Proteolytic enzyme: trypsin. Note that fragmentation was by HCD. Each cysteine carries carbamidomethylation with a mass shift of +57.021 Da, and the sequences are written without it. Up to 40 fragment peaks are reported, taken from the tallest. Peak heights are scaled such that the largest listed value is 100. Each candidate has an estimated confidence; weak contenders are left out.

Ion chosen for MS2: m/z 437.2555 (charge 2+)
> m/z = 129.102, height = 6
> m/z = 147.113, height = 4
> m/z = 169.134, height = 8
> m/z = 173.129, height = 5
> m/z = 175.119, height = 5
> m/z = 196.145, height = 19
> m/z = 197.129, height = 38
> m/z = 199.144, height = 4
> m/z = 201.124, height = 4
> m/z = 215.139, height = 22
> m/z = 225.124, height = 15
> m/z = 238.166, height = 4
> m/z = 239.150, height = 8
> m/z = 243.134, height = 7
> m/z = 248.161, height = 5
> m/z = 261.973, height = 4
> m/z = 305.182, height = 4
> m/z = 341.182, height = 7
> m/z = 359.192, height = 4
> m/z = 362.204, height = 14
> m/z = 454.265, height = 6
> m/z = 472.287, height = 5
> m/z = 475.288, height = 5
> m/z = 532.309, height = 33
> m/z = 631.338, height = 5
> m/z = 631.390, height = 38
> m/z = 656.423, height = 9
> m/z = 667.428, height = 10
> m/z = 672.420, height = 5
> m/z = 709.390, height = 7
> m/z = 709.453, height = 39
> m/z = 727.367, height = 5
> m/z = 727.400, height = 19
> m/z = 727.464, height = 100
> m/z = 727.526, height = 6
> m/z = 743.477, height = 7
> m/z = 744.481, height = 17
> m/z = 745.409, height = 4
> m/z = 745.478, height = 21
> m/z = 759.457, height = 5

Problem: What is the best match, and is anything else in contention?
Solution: (ac)-SLVGLGGTK
Chance of being right: 99%
Other candidates: -

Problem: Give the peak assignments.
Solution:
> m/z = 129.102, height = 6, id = y1-H2O
> m/z = 147.113, height = 4, id = y1
> m/z = 169.134, height = 8, id = ?
> m/z = 173.129, height = 5, id = ?
> m/z = 175.119, height = 5, id = ?
> m/z = 196.145, height = 19, id = ?
> m/z = 197.129, height = 38, id = ?
> m/z = 199.144, height = 4, id = ?
> m/z = 201.124, height = 4, id = ?
> m/z = 215.139, height = 22, id = a2
> m/z = 225.124, height = 15, id = b2-H2O
> m/z = 238.166, height = 4, id = ?
> m/z = 239.150, height = 8, id = ?
> m/z = 243.134, height = 7, id = b2
> m/z = 248.161, height = 5, id = y2
> m/z = 261.973, height = 4, id = ?
> m/z = 305.182, height = 4, id = y3
> m/z = 341.182, height = 7, id = ?
> m/z = 359.192, height = 4, id = ?
> m/z = 362.204, height = 14, id = y4
> m/z = 454.265, height = 6, id = ?
> m/z = 472.287, height = 5, id = ?
> m/z = 475.288, height = 5, id = y5
> m/z = 532.309, height = 33, id = y6
> m/z = 631.338, height = 5, id = ?
> m/z = 631.390, height = 38, id = ?
> m/z = 656.423, height = 9, id = ?
> m/z = 667.428, height = 10, id = ?
> m/z = 672.420, height = 5, id = ?
> m/z = 709.390, height = 7, id = b8-H2O
> m/z = 709.453, height = 39, id = ?
> m/z = 727.367, height = 5, id = ?
> m/z = 727.400, height = 19, id = b8
> m/z = 727.464, height = 100, id = ?
> m/z = 727.526, height = 6, id = ?
> m/z = 743.477, height = 7, id = ?
> m/z = 744.481, height = 17, id = ?
> m/z = 745.409, height = 4, id = ?
> m/z = 745.478, height = 21, id = ?
> m/z = 759.457, height = 5, id = ?

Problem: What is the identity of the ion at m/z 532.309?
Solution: That peak, m/z 532.309, is y6: the last 6 residues (GLGGTK), charge 1+.

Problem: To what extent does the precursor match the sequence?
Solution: Error -0.3 ppm vs. calculated m/z 437.2556.

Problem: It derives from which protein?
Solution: Keratin, type II cytoskeletal 2 epidermal (KRT2, P35908), residues 62 to 70.

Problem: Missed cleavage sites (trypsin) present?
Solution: Missed cleavages: none.